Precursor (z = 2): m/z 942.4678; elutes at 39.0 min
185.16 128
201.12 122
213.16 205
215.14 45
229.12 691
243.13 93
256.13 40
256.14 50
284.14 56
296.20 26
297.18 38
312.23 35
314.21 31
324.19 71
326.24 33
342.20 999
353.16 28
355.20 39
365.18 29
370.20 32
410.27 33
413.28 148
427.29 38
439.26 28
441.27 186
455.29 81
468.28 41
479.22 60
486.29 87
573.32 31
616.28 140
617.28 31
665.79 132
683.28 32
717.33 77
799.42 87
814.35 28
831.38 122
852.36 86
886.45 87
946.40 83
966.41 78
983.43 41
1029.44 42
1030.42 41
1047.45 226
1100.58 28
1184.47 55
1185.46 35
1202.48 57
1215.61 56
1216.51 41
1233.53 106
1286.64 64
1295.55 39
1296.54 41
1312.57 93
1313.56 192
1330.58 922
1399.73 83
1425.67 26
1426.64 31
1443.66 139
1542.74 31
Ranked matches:
  VELVLPWTDNTHNW(+31.99)K, probability 45%
  VEIVLPWTDNTHNW(+31.99)K, probability 45%
Neutral mass: 1882.921 Da
Fragment assignments (best match): 185.16 int(LV-CO), 201.12 a2, 213.16 int(LV), 215.14 int(EL-CO), 229.12 b2, 243.13 int(EL), 256.14 int(PW-CO), 284.14 int(PW), 314.21 a3, 324.19 b3-H2O, 326.24 int(LVL), 342.20 b3, 353.16 int(NTH), 365.18 y2, 413.28 a4, 441.27 b4, 455.29 int(ELVL), 479.22 y3, 616.28 y4, 665.79 y10++, 717.33 y5, 814.35 y6-NH3, 831.38 y6, 946.40 y7, 1029.44 y8-H2O, 1030.42 y8-NH3, 1047.45 y8, 1216.51 y9-NH3, 1233.53 y9, 1312.57 y10-H2O, 1313.56 y10-NH3, 1330.58 y10, 1425.67 y11-H2O, 1426.64 y11-NH3, 1443.66 y11, 1542.74 y12

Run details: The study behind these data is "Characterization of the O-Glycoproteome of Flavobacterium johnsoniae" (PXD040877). Sampled organism(s): Flavobacterium johnsoniae UW101. Recorded for this sample: strain: UW101; extract: SDS-PAGE gel bands, trypsin digest. Enzyme used for proteolysis: trypsin. Acquired on Orbitrap Fusion Lumos.